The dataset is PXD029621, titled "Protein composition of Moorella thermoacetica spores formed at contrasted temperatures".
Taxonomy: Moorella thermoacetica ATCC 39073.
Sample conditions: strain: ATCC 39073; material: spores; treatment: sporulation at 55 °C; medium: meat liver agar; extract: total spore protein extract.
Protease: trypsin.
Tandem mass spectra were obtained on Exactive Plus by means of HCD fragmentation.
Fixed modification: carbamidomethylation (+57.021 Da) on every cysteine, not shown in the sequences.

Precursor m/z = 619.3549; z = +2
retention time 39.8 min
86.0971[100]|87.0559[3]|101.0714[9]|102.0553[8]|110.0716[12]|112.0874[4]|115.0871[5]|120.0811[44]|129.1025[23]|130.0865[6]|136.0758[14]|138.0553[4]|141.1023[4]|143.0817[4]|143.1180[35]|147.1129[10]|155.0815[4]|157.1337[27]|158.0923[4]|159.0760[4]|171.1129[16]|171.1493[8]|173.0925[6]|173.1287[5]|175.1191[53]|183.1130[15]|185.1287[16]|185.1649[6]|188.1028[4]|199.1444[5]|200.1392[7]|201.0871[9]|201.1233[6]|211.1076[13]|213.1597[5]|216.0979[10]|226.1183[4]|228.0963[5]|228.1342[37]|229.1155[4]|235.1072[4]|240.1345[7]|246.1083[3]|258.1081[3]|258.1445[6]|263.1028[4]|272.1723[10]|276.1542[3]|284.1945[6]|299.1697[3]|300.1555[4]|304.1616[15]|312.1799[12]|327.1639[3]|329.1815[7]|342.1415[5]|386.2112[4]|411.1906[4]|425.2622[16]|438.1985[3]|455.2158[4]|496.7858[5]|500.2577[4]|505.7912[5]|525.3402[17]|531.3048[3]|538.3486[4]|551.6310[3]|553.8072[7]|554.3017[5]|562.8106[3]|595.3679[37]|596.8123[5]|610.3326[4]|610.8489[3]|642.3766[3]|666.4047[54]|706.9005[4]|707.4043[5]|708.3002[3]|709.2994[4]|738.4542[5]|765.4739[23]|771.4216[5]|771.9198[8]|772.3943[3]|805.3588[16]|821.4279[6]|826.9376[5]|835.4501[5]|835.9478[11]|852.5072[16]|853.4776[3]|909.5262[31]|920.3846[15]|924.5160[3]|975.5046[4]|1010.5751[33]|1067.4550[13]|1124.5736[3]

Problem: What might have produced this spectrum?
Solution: LNTGSVAGIIHR
ID confidence: confident, 99%

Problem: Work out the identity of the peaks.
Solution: y1 (175.1191), y2 (312.1799), y3 (425.2622), y4 (538.3486), y5 (595.3679), y6 (666.4047), y7 (765.4739), y8 (852.5072), y9 (909.5262), y10 (1010.5751), y10^2 (505.7912), y11^2 (562.8106), b2 (228.1342), b3 (329.1815), y1-NH3 (158.0923), y10-H2O^2 (496.7858), y11-H2O^2 (553.8072), b2-NH3 (211.1076), a2 (200.1392), int VA-CO (143.1180), int TG (159.0760), int VA (171.1129), int NT-CO (188.1028), int NT (216.0979), int TGS-H2O (228.0963), int SVA-H2O (240.1345), int TGS (246.1083), int SVA (258.1445), int GII (284.1945), immonium L/I (86.0971), immonium N (87.0559), immonium H (110.0716), immonium R-NH3 (112.0874)

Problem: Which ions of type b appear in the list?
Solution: b2 and b3.

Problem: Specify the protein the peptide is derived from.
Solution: ATP-dependent 6-phosphofructokinase (pfkA, A0A1D7XD22, Neomoorella thermoacetica), residues 52 to 63 (shared; other genes: 1).